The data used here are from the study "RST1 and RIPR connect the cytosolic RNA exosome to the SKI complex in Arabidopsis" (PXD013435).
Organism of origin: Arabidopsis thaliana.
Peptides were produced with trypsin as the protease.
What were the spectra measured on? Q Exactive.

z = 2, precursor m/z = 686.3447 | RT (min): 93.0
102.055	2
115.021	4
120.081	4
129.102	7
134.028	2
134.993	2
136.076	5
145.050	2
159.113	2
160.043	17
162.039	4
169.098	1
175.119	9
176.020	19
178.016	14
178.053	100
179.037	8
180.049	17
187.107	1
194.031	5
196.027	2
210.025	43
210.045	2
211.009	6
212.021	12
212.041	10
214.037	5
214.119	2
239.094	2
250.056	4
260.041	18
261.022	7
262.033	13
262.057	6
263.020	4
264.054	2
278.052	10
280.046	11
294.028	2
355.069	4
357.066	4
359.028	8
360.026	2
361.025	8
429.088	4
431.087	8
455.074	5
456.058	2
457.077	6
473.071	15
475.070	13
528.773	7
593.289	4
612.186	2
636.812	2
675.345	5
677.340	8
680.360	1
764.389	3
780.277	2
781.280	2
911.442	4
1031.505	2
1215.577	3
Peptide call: VSEQFTAMFRR (good)
Theoretical neutral mass: 1370.6765 Da
Error: -1.2 ppm
Intensity explained: 10%
Cleavages seen: 5 of 10
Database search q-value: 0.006
Matched peaks: 102.055 E immonium | 120.081 F immonium | 159.113 a2+ | 169.098 b2-H2O+ | 175.119 y1+ | 187.107 b2+ | 528.773 y8++ | 593.289 y9++ | 636.812 y10++ | 677.340 precursor-H2O++ | 680.360 y5+ | 764.389 y6-NH3+ | 911.442 y7-NH3+